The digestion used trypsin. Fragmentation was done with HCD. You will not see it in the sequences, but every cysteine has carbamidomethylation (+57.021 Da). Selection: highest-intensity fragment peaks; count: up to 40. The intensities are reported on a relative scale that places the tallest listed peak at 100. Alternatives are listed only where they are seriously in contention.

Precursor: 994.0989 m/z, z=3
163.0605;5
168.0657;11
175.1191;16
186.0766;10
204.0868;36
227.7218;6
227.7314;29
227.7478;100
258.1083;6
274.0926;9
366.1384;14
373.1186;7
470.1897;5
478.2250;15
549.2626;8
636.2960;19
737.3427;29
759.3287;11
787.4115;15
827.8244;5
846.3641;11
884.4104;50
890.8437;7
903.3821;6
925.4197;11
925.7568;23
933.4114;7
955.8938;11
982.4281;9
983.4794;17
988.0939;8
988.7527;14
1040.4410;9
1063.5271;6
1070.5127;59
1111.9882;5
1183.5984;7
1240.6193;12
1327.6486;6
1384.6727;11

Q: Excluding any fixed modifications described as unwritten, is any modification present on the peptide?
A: No, none to report.

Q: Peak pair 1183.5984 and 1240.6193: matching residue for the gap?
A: The observed gap, 57.0209, agrees with the residue mass of glycine (G), 57.0215.

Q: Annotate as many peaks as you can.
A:
175.1191 → y1
478.2250 → y4
549.2626 → y5
636.2960 → y6
737.3427 → y7
884.4104 → y8
983.4794 → y9
1070.5127 → y10
1183.5984 → y11
1240.6193 → y12
1327.6486 → y13
1384.6727 → y14
258.1083 → b2
759.3287 → b9
846.3641 → b10
903.3821 → b11
470.1897 → b5-NH3
982.4281 → b12-H2O
988.0939 → precursor-H2O+++
373.1186 → PCD internal

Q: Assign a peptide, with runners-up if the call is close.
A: QEGTASGGASGPCDSSFGSGISVFTSASTDR (confidence 0.99)